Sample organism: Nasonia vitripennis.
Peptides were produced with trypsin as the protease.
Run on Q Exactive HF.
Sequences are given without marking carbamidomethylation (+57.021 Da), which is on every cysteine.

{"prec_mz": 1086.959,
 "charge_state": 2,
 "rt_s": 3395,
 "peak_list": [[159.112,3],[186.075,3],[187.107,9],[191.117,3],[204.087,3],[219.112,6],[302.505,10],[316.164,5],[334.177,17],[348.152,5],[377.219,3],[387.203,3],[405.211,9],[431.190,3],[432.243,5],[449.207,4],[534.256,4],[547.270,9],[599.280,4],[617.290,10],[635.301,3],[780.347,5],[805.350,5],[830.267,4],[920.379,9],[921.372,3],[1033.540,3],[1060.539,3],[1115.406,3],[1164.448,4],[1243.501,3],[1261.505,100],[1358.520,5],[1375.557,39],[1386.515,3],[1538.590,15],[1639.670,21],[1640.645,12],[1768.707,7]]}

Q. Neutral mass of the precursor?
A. Take the m/z, subtract 1.00728, multiply what remains by 2, and you get 2171.903 Da.

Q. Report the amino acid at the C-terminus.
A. Lysine, written K.

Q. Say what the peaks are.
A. {"y_4": 432.243, "y_5": 547.270, "y_7": 805.350, "y_8": 920.379, "y_10": 1164.448, "y_11": 1261.505, "y_12": 1375.557, "y_13": 1538.590, "y_14": 1639.670, "y_15": 1768.707, "b_2": 187.107, "b_3": 334.177, "b_4": 405.211, "b_5": 534.256, "b_6": 635.301, "y_11-H2O": 1243.501, "y_12-NH3": 1358.520, "b_3-H2O": 316.164, "b_4-H2O": 387.203, "b_6-H2O": 617.290, "b_7-H2O": 780.347, "a_2": 159.112, "a_4": 377.219, "int FA-CO": 191.117, "int FA": 219.112, "int FAE": 348.152}

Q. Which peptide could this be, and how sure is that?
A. SVFAETYNPEDDEEDEGVK (near certain)